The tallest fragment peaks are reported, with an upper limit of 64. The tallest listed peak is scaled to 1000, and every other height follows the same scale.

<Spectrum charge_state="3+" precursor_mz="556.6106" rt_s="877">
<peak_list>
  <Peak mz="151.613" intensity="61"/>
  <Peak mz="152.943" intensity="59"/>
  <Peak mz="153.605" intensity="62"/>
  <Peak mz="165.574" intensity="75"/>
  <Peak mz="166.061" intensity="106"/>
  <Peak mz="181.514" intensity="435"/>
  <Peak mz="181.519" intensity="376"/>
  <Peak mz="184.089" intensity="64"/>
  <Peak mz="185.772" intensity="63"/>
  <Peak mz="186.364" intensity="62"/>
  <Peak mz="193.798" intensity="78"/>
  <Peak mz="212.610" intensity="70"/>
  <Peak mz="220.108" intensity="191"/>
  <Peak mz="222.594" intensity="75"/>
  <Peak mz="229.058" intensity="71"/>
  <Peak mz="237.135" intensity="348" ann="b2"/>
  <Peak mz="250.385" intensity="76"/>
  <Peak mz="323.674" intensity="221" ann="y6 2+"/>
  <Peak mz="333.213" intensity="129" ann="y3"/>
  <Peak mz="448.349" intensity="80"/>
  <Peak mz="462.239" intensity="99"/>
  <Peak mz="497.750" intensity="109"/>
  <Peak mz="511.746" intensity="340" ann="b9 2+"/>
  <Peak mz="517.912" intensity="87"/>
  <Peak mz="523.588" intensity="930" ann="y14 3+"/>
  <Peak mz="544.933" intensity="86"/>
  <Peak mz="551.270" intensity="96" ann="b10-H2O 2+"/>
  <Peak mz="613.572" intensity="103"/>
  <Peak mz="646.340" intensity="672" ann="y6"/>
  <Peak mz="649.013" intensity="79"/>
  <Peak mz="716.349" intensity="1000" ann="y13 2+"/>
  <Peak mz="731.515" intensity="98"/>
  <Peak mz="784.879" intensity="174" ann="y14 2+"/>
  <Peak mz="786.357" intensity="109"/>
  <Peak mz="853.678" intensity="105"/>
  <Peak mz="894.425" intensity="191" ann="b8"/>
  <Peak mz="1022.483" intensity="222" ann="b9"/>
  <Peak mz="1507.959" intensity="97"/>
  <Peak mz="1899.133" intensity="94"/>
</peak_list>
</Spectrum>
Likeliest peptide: VHMRPDSAQPSESVK
P(correct): 0.90
Alternatives: none in contention
Molecular formula: C69H114N22O24S; Monoisotopic mass: 1666.8097 Da; Precursor error: +0.2 ppm; Bonds covered: 5 of 14; Protein match: Uncharacterized protein (CHLRE_09g387912v5, A0A2K3DDV8); Residues the ladder does not order: M3-A8, P10-E12, S13-K15

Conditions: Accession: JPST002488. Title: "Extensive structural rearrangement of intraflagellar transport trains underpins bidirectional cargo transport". Sample species: Chlamydomonas reinhardtii. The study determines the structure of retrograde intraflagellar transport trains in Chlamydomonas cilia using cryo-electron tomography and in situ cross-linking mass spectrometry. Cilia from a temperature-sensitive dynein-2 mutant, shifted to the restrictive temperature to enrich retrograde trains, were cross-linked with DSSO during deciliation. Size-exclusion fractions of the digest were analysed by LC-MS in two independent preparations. The sample: strain: CC-4422 (dhc1b-3, mt+); genotype: dhc1b-3 temperature-sensitive dynein-2 heavy chain mutant; material: cilia; treatment: 34 °C for 10 hours, in situ DSSO cross-linking; medium: Tris-acetate-phosphate (TAP); extract: DSSO cross-linked peptides, size exclusion chromatography fraction; fraction: SEC C4. Protein cleavage by trypsin. Instrument of acquisition: Orbitrap Eclipse.